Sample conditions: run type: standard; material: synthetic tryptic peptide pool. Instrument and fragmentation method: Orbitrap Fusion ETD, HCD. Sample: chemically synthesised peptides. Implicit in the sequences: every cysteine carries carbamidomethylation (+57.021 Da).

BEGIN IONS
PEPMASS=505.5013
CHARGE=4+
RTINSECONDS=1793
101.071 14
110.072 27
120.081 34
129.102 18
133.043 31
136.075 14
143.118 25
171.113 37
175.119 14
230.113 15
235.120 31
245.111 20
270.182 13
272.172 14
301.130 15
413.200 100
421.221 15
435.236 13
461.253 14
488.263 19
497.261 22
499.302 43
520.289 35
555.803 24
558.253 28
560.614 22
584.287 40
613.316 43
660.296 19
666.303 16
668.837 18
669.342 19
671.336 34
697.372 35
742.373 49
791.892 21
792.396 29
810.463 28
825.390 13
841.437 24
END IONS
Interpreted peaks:
- 175.12: y1 +R
- 497.26: y4 +HGQ
- 584.29: y5 +S
- 697.37: y6 +L
- 810.46: y7 +L
- 520.29: y9++ +TQ
- 555.80: y10++ +A
- 613.32: y11++ +D
- 235.12: b2 +PH
- 435.24: b4 +LS
- 666.30: b6 +AC
- 461.25: y8-NH3++
- 668.84: y12-NH3++
- 488.26: b5-H2O
- 101.07: imm. Q
- 110.07: imm. H
- 133.04: imm. C(cam)
- 669.34: y12-NH3++ isotope
Best candidate: PHLSACQDATQLLSHGQR 99%
Modified residues: only the fixed ones; Error: +0.4 ppm; Matched intensity: 42%; Cleavages seen: 11 of 17; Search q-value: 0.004